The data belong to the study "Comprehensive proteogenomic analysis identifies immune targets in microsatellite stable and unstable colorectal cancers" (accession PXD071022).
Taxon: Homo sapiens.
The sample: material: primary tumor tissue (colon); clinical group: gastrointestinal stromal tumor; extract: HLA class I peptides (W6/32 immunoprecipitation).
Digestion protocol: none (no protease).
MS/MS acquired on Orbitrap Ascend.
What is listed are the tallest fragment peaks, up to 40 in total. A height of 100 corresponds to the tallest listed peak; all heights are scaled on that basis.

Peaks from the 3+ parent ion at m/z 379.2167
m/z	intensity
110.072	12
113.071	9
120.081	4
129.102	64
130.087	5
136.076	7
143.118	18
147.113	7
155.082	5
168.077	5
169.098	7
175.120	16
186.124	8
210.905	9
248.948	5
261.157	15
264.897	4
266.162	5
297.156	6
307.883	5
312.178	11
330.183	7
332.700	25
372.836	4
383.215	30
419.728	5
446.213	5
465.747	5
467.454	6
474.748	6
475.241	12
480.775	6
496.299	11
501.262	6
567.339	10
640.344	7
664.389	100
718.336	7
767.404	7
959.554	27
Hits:
* GTQGKPAIAHR (prob. 0.99)
PTMs: none
Formula: C48H82N18O14
Backbone bonds with an ion: 6 of 10
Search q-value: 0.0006
Observed mass: 1134.628 Da
Stretches of unproven order: G1-K5
Marked peaks: 664.389 [y6], 383.215 [y3], 332.700 [y6++], 175.120 [y1], 110.072 [immonium H], 496.299 [y4], 312.178 [y2], 567.339 [y5], 186.124 [int GK], 169.098 [int PA], 640.344 [b7], 480.775 [y9-NH3++]